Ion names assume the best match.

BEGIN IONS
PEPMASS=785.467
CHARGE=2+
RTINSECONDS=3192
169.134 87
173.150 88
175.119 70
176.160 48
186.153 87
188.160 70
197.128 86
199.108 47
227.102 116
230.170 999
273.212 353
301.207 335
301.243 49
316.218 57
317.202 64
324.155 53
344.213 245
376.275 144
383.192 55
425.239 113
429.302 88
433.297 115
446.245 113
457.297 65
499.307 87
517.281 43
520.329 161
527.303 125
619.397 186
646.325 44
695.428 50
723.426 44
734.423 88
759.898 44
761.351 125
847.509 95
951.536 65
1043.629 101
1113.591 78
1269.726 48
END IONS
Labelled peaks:
230.17 whole tag
273.21 a1
301.21 b1
324.16 PEP internal
376.28 y1
425.24 PVLD internal
433.30 y2
499.31 a3
520.33 y3
527.30 b3
619.40 y4
695.43 a5
723.43 b5
734.42 y5
847.51 y6
951.54 b7
1043.63 y8
1269.73 y10
Best hit: (tmt)-APEPVLDVSGK(tmt) [99%]
Modified residues: a TMT 6/10/11-plex tag on the N-terminus and a TMT 6/10/11-plex tag on K11
Explained intensity: 64%
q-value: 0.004
Taxon: Pisum sativum
Neutral mass: 1568.919 Da
Residues whose order the peaks leave open: P2-E3, P4-V5

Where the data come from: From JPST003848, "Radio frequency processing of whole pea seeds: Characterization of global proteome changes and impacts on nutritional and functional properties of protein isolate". The biological source of the sample is Lathyrus oleraceus subsp. oleraceus. Sample details: material: seed protein isolate. Peptides were produced with trypsin as the protease. Fragmentation by HCD; spectra measured on Q Exactive.